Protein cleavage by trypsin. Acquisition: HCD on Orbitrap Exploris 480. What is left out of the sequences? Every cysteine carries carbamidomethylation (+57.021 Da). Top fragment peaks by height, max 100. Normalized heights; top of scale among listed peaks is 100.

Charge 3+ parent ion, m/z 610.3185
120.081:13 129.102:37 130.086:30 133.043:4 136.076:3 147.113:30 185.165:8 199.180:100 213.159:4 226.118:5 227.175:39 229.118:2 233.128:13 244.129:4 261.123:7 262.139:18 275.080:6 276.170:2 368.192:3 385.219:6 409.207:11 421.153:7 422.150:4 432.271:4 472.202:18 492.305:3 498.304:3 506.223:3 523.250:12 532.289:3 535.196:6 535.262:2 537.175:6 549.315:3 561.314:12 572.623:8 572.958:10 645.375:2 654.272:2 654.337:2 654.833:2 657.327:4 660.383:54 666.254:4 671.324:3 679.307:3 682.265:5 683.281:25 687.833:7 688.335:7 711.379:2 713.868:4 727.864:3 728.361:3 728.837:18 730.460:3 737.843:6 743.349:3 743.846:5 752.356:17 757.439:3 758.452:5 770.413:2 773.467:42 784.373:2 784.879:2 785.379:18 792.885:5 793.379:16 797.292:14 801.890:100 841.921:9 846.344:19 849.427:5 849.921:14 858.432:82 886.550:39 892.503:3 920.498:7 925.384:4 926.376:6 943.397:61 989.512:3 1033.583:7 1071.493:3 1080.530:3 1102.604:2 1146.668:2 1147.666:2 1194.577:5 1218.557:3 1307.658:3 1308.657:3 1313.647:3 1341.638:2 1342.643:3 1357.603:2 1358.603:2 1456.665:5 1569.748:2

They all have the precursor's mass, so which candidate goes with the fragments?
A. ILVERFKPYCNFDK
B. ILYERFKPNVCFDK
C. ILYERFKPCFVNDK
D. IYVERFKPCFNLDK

It's A: ILVERFKPYCNFDK.

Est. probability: 0.99
Labelled peaks:
mz,ion
801.890,y12^2+
199.180,a2
858.432,y13^2+
943.397,y7
227.175,b2
886.550,b7
129.102,y1-18
147.113,y1
130.086,y1-17
683.281,y5
846.344,y6
262.139,y2
472.202,y7^2+
752.356,y11^2+
793.379,y12-17^2+
849.921,y13-17^2+
797.292,internal PYCNFD
233.128,internal PY-28
120.081,Imm-F
523.250,y4
561.314,internal ERFK
409.207,y3
572.958,y13^3+ isotope
841.921,b13^2+
572.623,y13^3+
185.165,internal LV-28
688.335,y10^2+ isotope
687.833,y10^2+
421.153,internal PYC
261.123,internal PY
537.175,internal CNFD
926.376,y7-17
275.080,internal CN
535.196,internal PYCN
385.219,internal VER
792.885,y12-18^2+
849.427,y13-18^2+
758.452,b6
743.846,y11-17^2+
682.265,internal PYCNF
133.043,Imm-C(cam)
422.150,internal CNF
432.271,internal RFK
666.254,y5-17
213.159,internal LV
244.129,y2-18
925.384,y7-18
1218.557,y9
136.076,Imm-Y
492.305,b8^2+
506.223,y4-17
498.304,internal LVER
532.289,internal VERF
1071.493,y8
743.349,y11-18^2+
730.460,a6
276.170,internal FK
1147.666,b9 isotope
229.118,internal VE
1146.668,b9